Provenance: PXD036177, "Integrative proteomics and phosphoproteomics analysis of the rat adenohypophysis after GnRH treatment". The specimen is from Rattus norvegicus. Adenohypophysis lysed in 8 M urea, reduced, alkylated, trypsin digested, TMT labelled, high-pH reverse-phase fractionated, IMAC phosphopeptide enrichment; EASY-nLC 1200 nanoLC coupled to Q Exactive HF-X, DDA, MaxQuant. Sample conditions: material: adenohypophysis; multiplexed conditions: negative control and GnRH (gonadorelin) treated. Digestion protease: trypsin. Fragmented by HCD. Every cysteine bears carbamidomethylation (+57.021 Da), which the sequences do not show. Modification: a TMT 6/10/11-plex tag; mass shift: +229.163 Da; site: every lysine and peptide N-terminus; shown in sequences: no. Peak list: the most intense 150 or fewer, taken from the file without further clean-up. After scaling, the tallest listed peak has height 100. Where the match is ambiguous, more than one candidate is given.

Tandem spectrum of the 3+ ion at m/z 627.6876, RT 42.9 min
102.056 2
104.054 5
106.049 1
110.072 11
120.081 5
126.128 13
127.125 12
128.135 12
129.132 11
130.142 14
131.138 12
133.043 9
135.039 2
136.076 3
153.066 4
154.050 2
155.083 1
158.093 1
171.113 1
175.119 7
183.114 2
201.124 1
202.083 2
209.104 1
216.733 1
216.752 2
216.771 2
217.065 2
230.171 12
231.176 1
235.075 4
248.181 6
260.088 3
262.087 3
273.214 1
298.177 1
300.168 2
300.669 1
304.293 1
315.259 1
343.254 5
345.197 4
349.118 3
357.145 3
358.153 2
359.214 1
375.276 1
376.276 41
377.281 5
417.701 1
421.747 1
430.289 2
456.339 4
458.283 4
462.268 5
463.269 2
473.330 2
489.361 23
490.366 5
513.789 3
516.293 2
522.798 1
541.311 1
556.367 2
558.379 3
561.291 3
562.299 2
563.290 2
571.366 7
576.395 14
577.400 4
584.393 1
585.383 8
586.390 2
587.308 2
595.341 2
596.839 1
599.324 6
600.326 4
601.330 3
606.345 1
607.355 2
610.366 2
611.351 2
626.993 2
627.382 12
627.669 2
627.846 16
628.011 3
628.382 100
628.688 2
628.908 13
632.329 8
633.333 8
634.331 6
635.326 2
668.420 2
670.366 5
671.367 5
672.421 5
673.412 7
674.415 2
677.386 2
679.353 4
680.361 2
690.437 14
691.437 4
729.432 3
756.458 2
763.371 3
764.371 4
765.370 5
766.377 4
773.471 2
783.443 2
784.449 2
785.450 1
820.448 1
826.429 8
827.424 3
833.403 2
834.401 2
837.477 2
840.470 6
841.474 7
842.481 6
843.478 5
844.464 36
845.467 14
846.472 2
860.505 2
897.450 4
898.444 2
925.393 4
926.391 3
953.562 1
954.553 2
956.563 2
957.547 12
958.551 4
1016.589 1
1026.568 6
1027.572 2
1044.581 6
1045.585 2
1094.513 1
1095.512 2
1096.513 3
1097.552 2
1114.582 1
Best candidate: LLESGDLSM(+15.99)NSIK (high)
Chemical formula: C75[13C]8H143N17[15N]2O27S | Error: +4.2 ppm | Share of listed intensity explained: 45% | Bond coverage: 12 of 12 | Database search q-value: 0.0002 | From protein: AP-3 complex subunit delta-1 (Ap3d1, F7F0K5) | Location: 1112-1124 | Species: Rattus norvegicus | Neutral mass: 1880.041 Da
Fragment matches: 102.056 = immonium E; 104.054 = immonium M; 126.128 = reporter; 127.125 = reporter; 128.135 = reporter; 129.132 = reporter; 130.142 = reporter; 131.138 = reporter; 183.114 = int. LS-H2O; 201.124 = int. LS; 202.083 = int. NS; 217.065 = int. SM(+15.99)-H2O; 230.171 = intact tag; 231.176 = intact tag iso1; 235.075 = int. SM(+15.99); 260.088 = int. SGD; 262.087 = int. M(+15.99)N; 315.259 = a1; 343.254 = b1; 349.118 = int. SM(+15.99)N; 376.276 = y1; 377.281 = y1 iso1; 456.339 = b2; 489.361 = y2; 490.366 = y2 iso1; 558.379 = y3-H2O; 576.395 = y3; 577.400 = y3 iso1; 585.383 = b3; 586.390 = b3 iso1; 672.421 = b4; 673.412 = y4-NH3; 674.415 = y4-NH3 iso1; 690.437 = y4; 691.437 = y4 iso1; 729.432 = b5; 773.471 = y5-CH4SO; 820.448 = y5-NH3; 837.477 = y5; 844.464 = b6; 845.467 = b6 iso1; 846.472 = b6 iso2; 860.505 = y6-CH4SO; 957.547 = b7; 958.551 = b7 iso1; 1016.589 = a8; 1026.568 = b8-H2O; 1027.572 = b8-H2O iso1; 1044.581 = b8; 1045.585 = b8 iso1